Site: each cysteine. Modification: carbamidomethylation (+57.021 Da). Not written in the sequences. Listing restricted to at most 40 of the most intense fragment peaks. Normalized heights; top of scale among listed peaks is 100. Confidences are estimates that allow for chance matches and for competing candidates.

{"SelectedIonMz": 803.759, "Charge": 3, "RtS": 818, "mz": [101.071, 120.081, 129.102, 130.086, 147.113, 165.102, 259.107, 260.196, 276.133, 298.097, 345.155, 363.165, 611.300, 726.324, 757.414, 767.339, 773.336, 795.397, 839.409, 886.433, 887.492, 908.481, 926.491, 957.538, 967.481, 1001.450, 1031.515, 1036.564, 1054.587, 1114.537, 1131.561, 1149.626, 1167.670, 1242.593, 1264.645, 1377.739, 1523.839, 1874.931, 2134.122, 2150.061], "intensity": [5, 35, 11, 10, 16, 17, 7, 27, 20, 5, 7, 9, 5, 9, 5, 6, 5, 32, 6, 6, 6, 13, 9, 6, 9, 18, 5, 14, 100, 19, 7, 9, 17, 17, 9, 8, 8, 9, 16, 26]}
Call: FQSLCHLDLQLPSLRPEDLK 99%
Monoisotopic mass: 2408.2522 Da
Bond coverage: 13 of 19
Neutral mass: 2408.255 Da
Order not shown by the fragments: F1-Q2, L4-C5, S13-L14, R15-D18
Ion assignments: 101.071 is imm. Q, 120.081 is imm. F, 129.102 is y(1)-H2O, 130.086 is y(1)-NH3, 147.113 is y(1), 259.107 is b(2)-NH3, 260.196 is y(2), 276.133 is b(2), 298.097 is int CH, 345.155 is b(3)-H2O, 363.165 is b(3), 757.414 is y(6), 773.336 is b(6), 887.492 is y(15) 2+, 957.538 is y(8), 1001.450 is b(8), 1036.564 is y(9)-H2O, 1054.587 is y(9), 1114.537 is b(9), 1167.670 is y(10), 1242.593 is b(10), 1523.839 is y(13), 2134.122 is y(18), 2150.061 is b(18)

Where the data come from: Enzyme used for proteolysis: trypsin. Mass spectrometer: Orbitrap Fusion Lumos.